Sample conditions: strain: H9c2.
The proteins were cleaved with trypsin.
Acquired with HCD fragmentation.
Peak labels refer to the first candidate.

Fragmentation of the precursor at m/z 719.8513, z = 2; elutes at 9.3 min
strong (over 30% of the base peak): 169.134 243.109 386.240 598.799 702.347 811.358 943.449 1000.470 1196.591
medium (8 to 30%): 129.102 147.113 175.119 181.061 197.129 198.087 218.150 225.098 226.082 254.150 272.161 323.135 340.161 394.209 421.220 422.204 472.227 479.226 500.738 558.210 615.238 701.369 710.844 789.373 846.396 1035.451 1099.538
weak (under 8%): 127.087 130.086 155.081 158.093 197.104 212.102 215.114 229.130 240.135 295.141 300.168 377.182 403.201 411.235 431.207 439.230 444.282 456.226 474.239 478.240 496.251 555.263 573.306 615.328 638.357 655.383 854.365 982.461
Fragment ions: y1 (147.113), y2 (218.150), y4 (386.240), y8 (702.347), y9 (789.373), y10 (846.396), y11 (943.449), y11^2 (472.227), y12 (1000.470), y12^2 (500.738), y13 (1099.538), y14 (1196.591), y14^2 (598.799), b2 (243.109), b3 (340.161), b4 (439.230), b5 (496.251), y1-18 (129.102), y1-17 (130.086), y3-17 (272.161), y12-18 (982.461), b2-18 (225.098), b2-17 (226.082), b3-17 (323.135), b4-18 (421.220), b4-17 (422.204), b5-18 (478.240), b5-17 (479.226), b12-18 (1035.451), a2 (215.114), a4 (411.235), parent-18^2 (710.844), int GP-28 (127.087), int GP (155.081), int PV-28 (169.134), int PV (197.129), int NP (212.102), int PAA (240.135), int PVG (254.150)
Ranking: {"QNPVGPGSSGGDPAAK": "secure"}
Modified residues: none
Calculated mass: 1437.6848 Da
Precursor neutral mass: 1437.688 Da
Residues the ladder does not order: Q1-N2, S9-D12, P13-A14